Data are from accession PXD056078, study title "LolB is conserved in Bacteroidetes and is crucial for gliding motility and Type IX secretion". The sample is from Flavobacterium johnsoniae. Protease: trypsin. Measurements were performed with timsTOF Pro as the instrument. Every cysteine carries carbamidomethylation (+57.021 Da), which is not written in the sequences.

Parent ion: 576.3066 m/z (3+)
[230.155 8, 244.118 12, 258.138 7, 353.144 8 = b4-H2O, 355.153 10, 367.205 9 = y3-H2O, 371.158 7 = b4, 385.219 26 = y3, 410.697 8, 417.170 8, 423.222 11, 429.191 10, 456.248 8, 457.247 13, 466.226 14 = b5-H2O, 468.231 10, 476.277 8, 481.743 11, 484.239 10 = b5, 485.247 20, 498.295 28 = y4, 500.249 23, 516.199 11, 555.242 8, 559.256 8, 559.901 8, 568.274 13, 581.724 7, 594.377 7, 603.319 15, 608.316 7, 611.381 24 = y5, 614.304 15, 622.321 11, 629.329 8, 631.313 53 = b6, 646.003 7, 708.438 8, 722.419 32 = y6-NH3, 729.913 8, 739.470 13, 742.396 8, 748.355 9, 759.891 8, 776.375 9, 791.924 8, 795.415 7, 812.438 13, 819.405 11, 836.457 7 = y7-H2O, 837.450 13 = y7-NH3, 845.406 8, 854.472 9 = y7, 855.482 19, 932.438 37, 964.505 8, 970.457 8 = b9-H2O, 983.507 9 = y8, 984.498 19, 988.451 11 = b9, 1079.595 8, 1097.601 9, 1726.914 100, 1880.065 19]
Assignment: PGDTLFLEDQLIHTK 0.99
Formula: C78H123N19O25
Cleavages seen: 9 of 14
Species: Flavobacterium johnsoniae
Order not fixed by the main ion series: P1-T4, H13-K15